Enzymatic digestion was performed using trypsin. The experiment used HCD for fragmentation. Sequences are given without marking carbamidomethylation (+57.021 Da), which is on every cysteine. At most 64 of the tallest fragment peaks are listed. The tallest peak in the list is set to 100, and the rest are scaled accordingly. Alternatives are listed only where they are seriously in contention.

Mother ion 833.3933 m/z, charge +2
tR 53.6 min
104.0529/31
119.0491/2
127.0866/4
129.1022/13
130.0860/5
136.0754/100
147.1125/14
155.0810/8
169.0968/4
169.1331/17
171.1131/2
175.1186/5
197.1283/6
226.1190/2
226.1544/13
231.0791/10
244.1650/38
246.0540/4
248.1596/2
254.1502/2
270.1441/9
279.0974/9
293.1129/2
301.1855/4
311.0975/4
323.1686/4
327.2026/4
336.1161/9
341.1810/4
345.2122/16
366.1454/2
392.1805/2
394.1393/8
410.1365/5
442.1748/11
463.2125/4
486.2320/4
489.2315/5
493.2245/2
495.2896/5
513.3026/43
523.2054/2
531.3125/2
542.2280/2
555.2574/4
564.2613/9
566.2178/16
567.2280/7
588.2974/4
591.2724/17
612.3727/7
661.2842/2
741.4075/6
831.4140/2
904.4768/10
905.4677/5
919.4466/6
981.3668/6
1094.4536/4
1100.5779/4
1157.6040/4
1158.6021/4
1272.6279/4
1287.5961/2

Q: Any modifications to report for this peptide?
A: Yes. Present: acetylation on the N-terminus.

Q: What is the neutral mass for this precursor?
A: (m/z − 1.00728) × 2 = 1664.772 Da.

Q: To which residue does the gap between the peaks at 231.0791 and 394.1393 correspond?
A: A gap of 163.0602 fits tyrosine (Y), residue mass 163.0633.

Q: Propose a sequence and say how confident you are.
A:
#1 [Acetyl]-GMYDGPVYEVPATPK (confidence 99%)

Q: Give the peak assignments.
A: 104.05 [Imm-M] | 127.09 [internal GP-CO] | 129.10 [y1-H2O] | 130.09 [y1-NH3] | 136.08 [Imm-Y] | 147.11 [y1] | 155.08 [internal GP] | 169.10 [internal PA] | 169.13 [internal PV-CO] | 197.13 [internal PV] | 226.15 [y2-H2O] | 231.08 [b2] | 244.17 [y2] | 254.15 [internal GPV] | 270.14 [internal PAT] | 279.10 [internal YD] | 293.11 [internal YE] | 327.20 [y3-H2O] | 336.12 [internal YDG] | 345.21 [y3] | 366.15 [a3] | 392.18 [internal VYE] | 394.14 [b3] | 410.14 [internal MYD] | 489.23 [internal PVYE] | 495.29 [y5-H2O] | 513.30 [y5] | 588.30 [internal PVYEV] | 612.37 [y6] | 741.41 [y7] | 904.48 [y8] | 1100.58 [y10] | 1157.60 [y11] | 1158.60 [y11 M+1] | 1272.63 [y12]

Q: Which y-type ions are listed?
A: y1, y2, y3, y5, y6, y7, y8, y10, y11 and y12.